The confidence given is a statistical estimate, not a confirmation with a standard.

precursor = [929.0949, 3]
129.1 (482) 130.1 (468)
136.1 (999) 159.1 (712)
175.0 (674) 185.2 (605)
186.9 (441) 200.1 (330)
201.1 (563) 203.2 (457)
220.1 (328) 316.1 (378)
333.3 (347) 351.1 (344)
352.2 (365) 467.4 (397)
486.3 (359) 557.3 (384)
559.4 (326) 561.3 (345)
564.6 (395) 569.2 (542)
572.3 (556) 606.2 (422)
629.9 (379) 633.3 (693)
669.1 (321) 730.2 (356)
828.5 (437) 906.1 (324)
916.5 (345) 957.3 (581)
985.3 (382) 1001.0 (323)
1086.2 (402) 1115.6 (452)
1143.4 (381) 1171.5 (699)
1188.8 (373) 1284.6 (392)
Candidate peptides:
1. AFEVDHNDGWLLSADGTESALEHGSK	90%
Formula: C120H177N33O44; Calculated monoisotopic mass: 2784.2627 Da; Bonds covered: 7 of 25; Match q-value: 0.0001; Species: Mycolicibacterium smegmatis; Measured neutral mass: 2784.263 Da; Residues the ladder does not order: A1-G9, L12-D15, G16-T17, S19-L21, E22-K26
Annotated peaks:
129.1 (482)(y1-H2O) 130.1 (468)(?)
136.1 (999)(?) 159.1 (712)(Imm-W)
175.0 (674)(?) 185.2 (605)(?)
186.9 (441)(?) 200.1 (330)(?)
201.1 (563)(b2-H2O) 203.2 (457)(?)
220.1 (328)(?) 316.1 (378)(?)
333.3 (347)(?) 351.1 (344)(?)
352.2 (365)(?) 467.4 (397)(?)
486.3 (359)(?) 557.3 (384)(y5)
559.4 (326)(?) 561.3 (345)(?)
564.6 (395)(?) 569.2 (542)(?)
572.3 (556)(?) 606.2 (422)(?)
629.9 (379)(?) 633.3 (693)(?)
669.1 (321)(?) 730.2 (356)(?)
828.5 (437)(y8) 906.1 (324)(?)
916.5 (345)(?) 957.3 (581)(y9)
985.3 (382)(b9) 1001.0 (323)(?)
1086.2 (402)(?) 1115.6 (452)(y11)
1143.4 (381)(?) 1171.5 (699)(b10)
1188.8 (373)(?) 1284.6 (392)(b11)

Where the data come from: Organism of origin: Mycolicibacterium smegmatis. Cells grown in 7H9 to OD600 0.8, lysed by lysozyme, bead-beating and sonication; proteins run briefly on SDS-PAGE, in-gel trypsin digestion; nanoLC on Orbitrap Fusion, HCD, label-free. Sample conditions: material: whole cells; medium: Middlebrook 7H9; time: mid-exponential phase (OD600 0.8); genotype: nagA deletion mutant. Digest: trypsin. Which instrument? Orbitrap Fusion. Fragment masses are of low resolution, good to about 0.5 m/z.